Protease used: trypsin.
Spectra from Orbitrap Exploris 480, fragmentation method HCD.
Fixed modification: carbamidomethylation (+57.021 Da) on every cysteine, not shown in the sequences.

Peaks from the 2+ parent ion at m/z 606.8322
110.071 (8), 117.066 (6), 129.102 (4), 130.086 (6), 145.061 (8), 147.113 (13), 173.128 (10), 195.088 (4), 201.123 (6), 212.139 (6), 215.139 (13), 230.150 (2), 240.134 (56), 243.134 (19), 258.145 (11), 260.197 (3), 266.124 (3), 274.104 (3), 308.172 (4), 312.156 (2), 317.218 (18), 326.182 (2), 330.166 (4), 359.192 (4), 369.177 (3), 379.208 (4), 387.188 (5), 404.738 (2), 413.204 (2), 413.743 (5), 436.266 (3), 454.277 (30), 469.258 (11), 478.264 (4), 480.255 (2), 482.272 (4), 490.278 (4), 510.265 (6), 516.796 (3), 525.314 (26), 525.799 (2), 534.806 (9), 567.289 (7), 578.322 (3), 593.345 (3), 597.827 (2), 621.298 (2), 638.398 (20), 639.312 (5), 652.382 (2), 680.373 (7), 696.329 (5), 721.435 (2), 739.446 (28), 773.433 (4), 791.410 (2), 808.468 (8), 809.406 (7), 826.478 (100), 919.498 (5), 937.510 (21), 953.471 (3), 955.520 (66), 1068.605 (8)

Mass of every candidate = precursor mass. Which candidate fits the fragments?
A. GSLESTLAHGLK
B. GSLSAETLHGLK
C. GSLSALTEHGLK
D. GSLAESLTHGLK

Answer: A

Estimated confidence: near certain, 99%
Labelled peaks: 110.071 immonium H; 117.066 a2; 129.102 y1-H2O; 130.086 y1-NH3; 145.061 b2; 147.113 y1; 173.128 SL-CO internal; 195.088 HG internal; 201.123 SL internal; 215.139 TL internal; 230.150 a3; 240.134 b3-H2O; 243.134 LE internal; 258.145 b3; 260.197 y2; 266.124 AHG internal; 308.172 HGL internal; 312.156 SLE-H2O internal; 317.218 y3; 330.166 SLE internal; 359.192 a4; 369.177 b4-H2O; 379.208 LAHG internal; 387.188 b4; 404.738 y8-H2O++; 413.743 y8++; 436.266 y4-H2O; 454.277 y4; 469.258 y9-H2O++; 478.264 y9++; 525.314 y5; 525.799 y10-H2O++; 534.806 y10++; 578.322 y11++; 597.827 precursor-H2O++; 638.398 y6; 721.435 y7-H2O; 739.446 y7; 808.468 y8-H2O; 826.478 y8; 937.510 y9-H2O; 953.471 b10; 955.520 y9; 1068.605 y10